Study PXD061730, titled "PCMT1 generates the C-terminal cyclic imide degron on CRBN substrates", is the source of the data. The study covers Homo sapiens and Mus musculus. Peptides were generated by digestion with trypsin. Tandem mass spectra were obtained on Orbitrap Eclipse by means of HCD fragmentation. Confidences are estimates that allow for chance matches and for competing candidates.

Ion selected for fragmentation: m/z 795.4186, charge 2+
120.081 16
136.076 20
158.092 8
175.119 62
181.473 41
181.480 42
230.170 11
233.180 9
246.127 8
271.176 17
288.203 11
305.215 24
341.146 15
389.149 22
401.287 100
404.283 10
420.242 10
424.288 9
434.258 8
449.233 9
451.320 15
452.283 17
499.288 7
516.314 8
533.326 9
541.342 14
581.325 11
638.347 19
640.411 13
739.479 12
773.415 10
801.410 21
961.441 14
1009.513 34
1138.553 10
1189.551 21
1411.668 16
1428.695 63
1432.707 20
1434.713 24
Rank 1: (tmtpro)-FEGYC(cam)IDLLR 99%
Mods: a TMTpro tag on the N-terminus and carbamidomethylation on C5; Formula: C66[13C]7H113N15[15N]2O20S; Calculated monoisotopic mass: 1588.8244 Da; Explained intensity: 57%; Bonds covered: 9 of 9; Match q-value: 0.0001; Precursor neutral mass: 1588.823 Da; Residues whose order the peaks leave open: none
Identified fragments:
* 401.287 = y3
* 175.119 = y1
* 1009.513 = y8
* 305.215 = whole tag
* 389.149 = int. C(cam)ID
* 801.410 = b4
* 1189.551 = b7
* 136.076 = imm Y
* 638.347 = b3
* 271.176 = y2-NH3
* 452.283 = b1
* 120.081 = imm F
* 961.441 = b5
* 288.203 = y2
* 581.325 = b2
* 1138.553 = y9
* 773.415 = a4
* 424.288 = a1
* 158.092 = y1-NH3
* 516.314 = y4
* 499.288 = y4-NH3